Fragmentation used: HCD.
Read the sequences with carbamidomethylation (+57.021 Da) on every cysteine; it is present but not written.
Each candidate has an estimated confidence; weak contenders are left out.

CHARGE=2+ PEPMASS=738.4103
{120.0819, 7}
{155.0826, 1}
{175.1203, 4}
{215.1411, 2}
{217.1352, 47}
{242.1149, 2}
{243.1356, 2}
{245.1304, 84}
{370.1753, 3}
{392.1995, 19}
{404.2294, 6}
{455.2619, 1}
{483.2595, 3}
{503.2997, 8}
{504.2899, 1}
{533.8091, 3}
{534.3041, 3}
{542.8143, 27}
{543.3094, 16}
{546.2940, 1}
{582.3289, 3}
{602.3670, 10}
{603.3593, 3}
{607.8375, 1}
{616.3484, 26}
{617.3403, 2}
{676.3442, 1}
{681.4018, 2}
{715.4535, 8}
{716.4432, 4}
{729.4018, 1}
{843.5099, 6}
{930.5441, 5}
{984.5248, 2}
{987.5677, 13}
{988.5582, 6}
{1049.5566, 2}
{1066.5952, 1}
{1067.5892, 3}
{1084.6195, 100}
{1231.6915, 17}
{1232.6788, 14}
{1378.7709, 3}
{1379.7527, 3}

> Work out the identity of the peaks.
120.0819,imm. F
155.0826,internal PG
175.1203,y1
217.1352,a2
242.1149,internal PGS
245.1304,b2
370.1753,internal PGSQ
392.1995,b3
404.2294,y3
483.2595,internal PGSQL
503.2997,y4
533.8091,y10-H2O^2
534.3041,y10-NH3^2
542.8143,y10^2
582.3289,internal PGSQLV
602.3670,y5
607.8375,y11-NH3^2
616.3484,y11^2
715.4535,y6
729.4018,parent-H2O^2
843.5099,y7
930.5441,y8
987.5677,y9
1067.5892,y10-NH3
1084.6195,y10
1231.6915,y11
1378.7709,y12

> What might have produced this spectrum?
PFFPGSQLVVTQR - 99%

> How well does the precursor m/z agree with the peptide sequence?
Theoretical m/z = 738.4039, thus error = +8.7 ppm.

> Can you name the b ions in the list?
b2 and b3.

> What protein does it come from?
Doublecortin domain-containing protein 2B (DCDC2B, A2VCK2), residues 19 to 31.

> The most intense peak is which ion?
At m/z 1084.6195: y10, corresponding to the last 10 residues (PGSQLVVTQR), charge 1+.